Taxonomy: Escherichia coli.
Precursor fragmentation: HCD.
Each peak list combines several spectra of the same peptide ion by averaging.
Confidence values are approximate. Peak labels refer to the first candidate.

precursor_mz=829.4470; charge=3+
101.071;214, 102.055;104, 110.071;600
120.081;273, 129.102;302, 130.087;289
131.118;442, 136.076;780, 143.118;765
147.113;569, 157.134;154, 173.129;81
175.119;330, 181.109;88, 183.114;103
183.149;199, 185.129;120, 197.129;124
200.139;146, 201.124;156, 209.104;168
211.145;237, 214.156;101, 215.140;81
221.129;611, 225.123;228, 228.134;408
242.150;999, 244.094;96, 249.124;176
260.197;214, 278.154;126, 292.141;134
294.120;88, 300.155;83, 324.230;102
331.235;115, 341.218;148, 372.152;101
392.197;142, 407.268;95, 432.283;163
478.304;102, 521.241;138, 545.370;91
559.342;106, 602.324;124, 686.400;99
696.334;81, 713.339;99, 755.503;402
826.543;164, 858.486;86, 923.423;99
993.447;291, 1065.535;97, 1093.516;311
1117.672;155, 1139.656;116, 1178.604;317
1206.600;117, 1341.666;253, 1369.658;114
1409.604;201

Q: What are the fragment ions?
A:
- y1 +K, 147.113
- y2 +I, 260.197
- y3 +A, 331.235
- y4 +T, 432.283
- y5 +L, 545.370
- y7 +PL, 755.503
- y8 +A, 826.543
- y11 +PGH, 1117.672
- y11++, 559.342
- b2 +IQ, 242.150
- b3 +V, 341.218
- b11, 1093.516
- b12 +I, 1206.600
- b13 +Y, 1369.658
- y1-H2O, 129.102
- y1-NH3, 130.087
- y23-NH3++, 1178.604
- b2-NH3, 225.123
- a2, 214.156
- a11, 1065.535
- a13, 1341.666
- internal AI-CO, 157.134
- internal VT-CO, 173.129
- internal HA-CO, 181.109
- internal VT-H2O, 183.114
- internal PL-CO, 183.149
- internal AI, 185.129
- internal LT-H2O, 197.129
- internal QV-CO, 200.139
- internal VT, 201.124
- internal HA, 209.104
- internal PL, 211.145
- internal LT, 215.140
- internal QV, 228.134
- internal PGH, 292.141
- internal PLL, 324.230
- imm Q, 101.071
- imm E, 102.055
- imm H, 110.071
- imm Y, 136.076

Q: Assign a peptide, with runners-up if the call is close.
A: {"IQVTGSEGELGIYPGHAPLLTAIK + a sodium ion in place of a proton (+21.982 Da) (site open)": "firm"}

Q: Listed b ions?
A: b2, b3, b11, b12 and b13.

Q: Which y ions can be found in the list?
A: y1, y2, y3, y4, y5, y7, y8 and y11.

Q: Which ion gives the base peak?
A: It is b2 at m/z 242.150: the first 2 residues (IQ), charge 1+.